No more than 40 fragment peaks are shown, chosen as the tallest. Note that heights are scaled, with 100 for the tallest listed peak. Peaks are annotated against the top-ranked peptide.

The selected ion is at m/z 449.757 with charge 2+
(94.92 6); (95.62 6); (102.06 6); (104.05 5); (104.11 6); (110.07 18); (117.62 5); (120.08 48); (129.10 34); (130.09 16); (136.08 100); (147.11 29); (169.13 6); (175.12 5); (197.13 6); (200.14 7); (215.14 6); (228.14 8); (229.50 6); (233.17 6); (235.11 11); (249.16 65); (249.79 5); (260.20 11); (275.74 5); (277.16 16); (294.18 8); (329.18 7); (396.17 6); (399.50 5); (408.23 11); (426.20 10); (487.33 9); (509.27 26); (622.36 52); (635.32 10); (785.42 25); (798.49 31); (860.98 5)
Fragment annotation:
147.11 y1
294.18 y2
408.23 y3
509.27 y4
622.36 y5
785.42 y6
277.16 b2
129.10 y1-H2O
130.09 y1-NH3
249.16 a2
197.13 internal LT-H2O
215.14 internal LT
329.18 internal LTN
120.08 Imm-F
136.08 Imm-Y
First choice: LYLTNFK
Est. probability: 99%
Competing matches: -
Chemical formula: C44H67N9O11
Theoretical neutral mass: 897.4960 Da
Measured neutral mass: 897.499 Da
Residues whose order the peaks leave open: none

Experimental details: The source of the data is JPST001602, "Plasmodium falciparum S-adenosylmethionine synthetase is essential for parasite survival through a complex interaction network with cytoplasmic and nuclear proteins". Conditions of this sample: organism: Plasmodium falciparum; strain: NF54; extract: streptavidin pull-down of biotinylated proteins; method: nanoLC-MS/MS Orbitrap Exploris 480 DDA positive mode. Protease used: trypsin. Fragmentation method: HCD.